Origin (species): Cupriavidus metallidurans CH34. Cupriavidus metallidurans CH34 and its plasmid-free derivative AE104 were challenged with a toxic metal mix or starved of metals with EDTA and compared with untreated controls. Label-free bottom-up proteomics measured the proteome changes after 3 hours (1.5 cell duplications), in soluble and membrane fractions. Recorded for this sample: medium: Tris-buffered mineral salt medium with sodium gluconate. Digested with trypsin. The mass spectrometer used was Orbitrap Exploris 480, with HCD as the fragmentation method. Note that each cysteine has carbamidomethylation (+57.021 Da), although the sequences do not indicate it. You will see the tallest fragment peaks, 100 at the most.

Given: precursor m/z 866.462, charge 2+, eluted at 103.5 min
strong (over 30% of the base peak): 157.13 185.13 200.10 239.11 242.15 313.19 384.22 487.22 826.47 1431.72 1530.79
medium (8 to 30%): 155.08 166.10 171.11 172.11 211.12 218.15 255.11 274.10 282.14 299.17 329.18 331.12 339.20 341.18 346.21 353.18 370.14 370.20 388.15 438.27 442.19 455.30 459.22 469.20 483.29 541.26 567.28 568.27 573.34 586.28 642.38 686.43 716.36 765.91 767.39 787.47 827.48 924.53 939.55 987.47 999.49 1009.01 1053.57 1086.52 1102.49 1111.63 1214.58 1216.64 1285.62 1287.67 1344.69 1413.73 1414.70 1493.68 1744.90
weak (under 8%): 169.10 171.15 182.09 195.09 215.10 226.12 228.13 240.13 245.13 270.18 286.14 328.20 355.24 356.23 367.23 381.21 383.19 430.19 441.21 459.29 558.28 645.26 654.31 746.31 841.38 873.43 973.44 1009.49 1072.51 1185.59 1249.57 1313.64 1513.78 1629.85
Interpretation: LSSEGFTALPSPDVAIK (0.90)
Elemental formula: C78H126N18O26; Calculated monoisotopic mass: 1730.9091 Da; Matched intensity: 5%; Cleavages seen: 4 of 16; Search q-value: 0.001; Protein match: ORC1/DEAH AAA+ ATPase domain-containing protein (Rmet_1779, Q1LMG8); Protein positions: 231-247; Protein's organism: Cupriavidus metallidurans
Ions assigned:
mz,ion
826.47,y_8
642.38,y_6
1111.63,y_11
939.55,y_9
1513.78,y_15-H2O
1072.51,b_11-H2O
Probable second peptide in the scan: ALQAVVGGSADVVSGAYEHTINLQAK (3+, m/z 866.79): b_2 185.13, y_2 218.15, b_3 313.19, y_3 346.21, b_4 384.22, y_4 459.29, b_5 483.29, y_5 573.34, y_7 787.47, y_8 924.53, y_9 1053.57, y_10 1216.64, y_11 1287.67, y_12 1344.69, y_13 1431.72, y_14 1530.79, y_16 1744.90